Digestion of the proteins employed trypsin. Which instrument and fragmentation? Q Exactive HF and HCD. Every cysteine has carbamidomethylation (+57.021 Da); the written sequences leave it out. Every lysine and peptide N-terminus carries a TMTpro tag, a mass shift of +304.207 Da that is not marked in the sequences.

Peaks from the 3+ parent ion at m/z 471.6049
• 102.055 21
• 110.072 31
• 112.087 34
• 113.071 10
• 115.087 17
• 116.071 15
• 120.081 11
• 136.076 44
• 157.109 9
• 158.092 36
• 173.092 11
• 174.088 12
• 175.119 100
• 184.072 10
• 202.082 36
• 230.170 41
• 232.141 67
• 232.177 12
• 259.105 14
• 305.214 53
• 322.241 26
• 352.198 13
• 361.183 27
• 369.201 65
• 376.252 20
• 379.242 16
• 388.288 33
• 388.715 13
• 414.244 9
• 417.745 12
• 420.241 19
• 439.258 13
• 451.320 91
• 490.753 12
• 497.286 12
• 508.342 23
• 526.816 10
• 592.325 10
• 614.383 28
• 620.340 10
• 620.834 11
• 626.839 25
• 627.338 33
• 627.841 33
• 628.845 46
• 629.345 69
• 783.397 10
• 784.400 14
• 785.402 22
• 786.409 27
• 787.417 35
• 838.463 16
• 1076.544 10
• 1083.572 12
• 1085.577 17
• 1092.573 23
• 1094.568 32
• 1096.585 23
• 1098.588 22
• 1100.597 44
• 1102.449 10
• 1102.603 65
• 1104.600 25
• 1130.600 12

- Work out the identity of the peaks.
  * 175.119 = y1 +R
* 232.141 = y2 +G
* 361.183 = y3 +E
* 497.286 = y6++ +KAE
* 420.241 = b1 +D
* 526.816 = b4++ +KAE
* 157.109 = y1-H2O
* 158.092 = y1-NH3
* 102.055 = immonium E
* 112.087 = immonium R-NH3
* 305.214 = intact tag

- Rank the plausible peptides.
  DKAEEGR (95%)

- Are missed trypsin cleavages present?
  The count is 1, after K2.

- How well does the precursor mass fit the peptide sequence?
  Error in ppm: +0.9 (calculated m/z 471.6045).